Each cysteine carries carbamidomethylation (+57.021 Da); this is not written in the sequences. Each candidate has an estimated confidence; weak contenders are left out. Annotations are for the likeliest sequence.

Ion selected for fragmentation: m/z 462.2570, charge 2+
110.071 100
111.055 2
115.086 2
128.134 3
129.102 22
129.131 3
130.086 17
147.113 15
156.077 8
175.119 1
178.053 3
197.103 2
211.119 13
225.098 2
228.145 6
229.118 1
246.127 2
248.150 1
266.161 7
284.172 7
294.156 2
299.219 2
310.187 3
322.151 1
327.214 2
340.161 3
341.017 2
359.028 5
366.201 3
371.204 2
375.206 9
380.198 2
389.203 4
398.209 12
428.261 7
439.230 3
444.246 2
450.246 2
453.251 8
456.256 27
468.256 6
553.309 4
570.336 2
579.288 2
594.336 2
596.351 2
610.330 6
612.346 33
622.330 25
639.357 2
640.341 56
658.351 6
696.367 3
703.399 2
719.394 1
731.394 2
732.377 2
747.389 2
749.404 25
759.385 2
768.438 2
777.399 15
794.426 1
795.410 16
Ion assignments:
- y_1 +K, 147.113
- y_2 +H, 284.172
- y_3 +S, 371.204
- y_4 +P, 468.256
- y_6 +VE, 696.367
- b_2 +AR, 228.145
- b_3 +V, 327.214
- b_4 +E, 456.256
- b_5 +P, 553.309
- b_6 +S, 640.341
- b_7 +H, 777.399
- b_7^2+, 389.203
- y_1-H2O, 129.102
- y_1-NH3, 130.086
- y_2-H2O, 266.161
- y_4-H2O, 450.246
- y_5-H2O, 579.288
- b_2-NH3, 211.119
- b_3-NH3, 310.187
- b_4-NH3, 439.230
- b_6-H2O, 622.330
- b_7-H2O, 759.385
- b_7-H2O^2+, 380.198
- a_3, 299.219
- a_4, 428.261
- a_6, 612.346
- a_7, 749.404
- parent-H2O^2+, 453.251
- int SH-CO, 197.103
- int SH, 225.098
- int VE, 229.118
- int PSH, 322.151
- H immonium, 110.071
Shortlist: {"ARVEPSHK": 0.99}
Modifications: none | Molecular formula: C39H66N14O12 | Monoisotopic mass: 922.4985 Da | Matched intensity: 80% | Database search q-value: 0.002 | Measured neutral mass: 922.499 Da | Termini: one end was not made by the enzyme | Order not shown by the fragments: A1-R2

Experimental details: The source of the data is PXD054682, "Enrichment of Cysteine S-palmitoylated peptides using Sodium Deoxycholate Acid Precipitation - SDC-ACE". The study's record names Acyrthosiphon pisum and Mus musculus. Conditions of this sample: material: tissue membrane protein fraction (pooled TMT mix of six tissues); tmt channels: kidney, heart, brain, liver, brown adipose tissue, white adipose tissue (2 replicates each), tissue mixture; extract: SDC-ACE enriched de-palmitoylated peptides; method: TMTpro labelling, high pH RP fractionation, Orbitrap Exploris 480, HCD; fraction: high pH fraction 03. Proteins were digested with trypsin. Precursor fragmentation: HCD.